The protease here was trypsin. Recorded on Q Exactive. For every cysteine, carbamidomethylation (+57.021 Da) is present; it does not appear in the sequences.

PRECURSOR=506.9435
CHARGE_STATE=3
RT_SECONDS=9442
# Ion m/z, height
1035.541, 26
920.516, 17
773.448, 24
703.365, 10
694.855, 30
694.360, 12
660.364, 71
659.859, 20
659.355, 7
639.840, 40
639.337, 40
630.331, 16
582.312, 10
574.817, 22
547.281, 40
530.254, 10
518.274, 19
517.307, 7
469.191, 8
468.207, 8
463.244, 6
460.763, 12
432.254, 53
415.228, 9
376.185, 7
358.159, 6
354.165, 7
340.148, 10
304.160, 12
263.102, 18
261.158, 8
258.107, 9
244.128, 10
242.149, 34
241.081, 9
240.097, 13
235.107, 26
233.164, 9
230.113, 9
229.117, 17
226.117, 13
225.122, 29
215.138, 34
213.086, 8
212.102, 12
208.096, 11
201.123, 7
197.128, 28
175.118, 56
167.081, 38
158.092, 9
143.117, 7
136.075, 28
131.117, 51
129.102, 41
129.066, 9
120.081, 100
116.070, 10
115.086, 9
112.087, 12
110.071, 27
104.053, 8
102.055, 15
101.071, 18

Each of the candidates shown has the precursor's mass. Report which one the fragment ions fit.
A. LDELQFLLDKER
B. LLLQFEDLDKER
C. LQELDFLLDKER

Answer: C, LQELDFLLDKER. Series b and y, matched ions: 11 for A, 6 for B and 14 for C.

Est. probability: 99%
Peak assignments:
175.12,y1
304.16,y2
432.25,y3
547.28,y4
660.36,y5
773.45,y6
920.52,y7
460.76,y7^2
1035.54,y8
518.27,y8^2
574.82,y9^2
639.34,y10^2
703.37,y11^2
242.15,b2
158.09,y1-NH3
415.23,y3-NH3
530.25,y4-NH3
630.33,y10-H2O^2
694.36,y11-H2O^2
694.86,y11-NH3^2
225.12,b2-NH3
354.17,b3-NH3
201.12,internal-LD-CO
229.12,internal-LD
230.11,internal-QE-CO
233.16,internal-FL-CO
235.11,internal-DF-CO
240.10,internal-QE-H2O
244.13,internal-DK
258.11,internal-QE
261.16,internal-FL
263.10,internal-DF
340.15,internal-ELD-H2O
358.16,internal-ELD
376.19,internal-LDF
101.07,imm Q
102.06,imm E
112.09,imm R-NH3
120.08,imm F
639.84,y10^2 M+1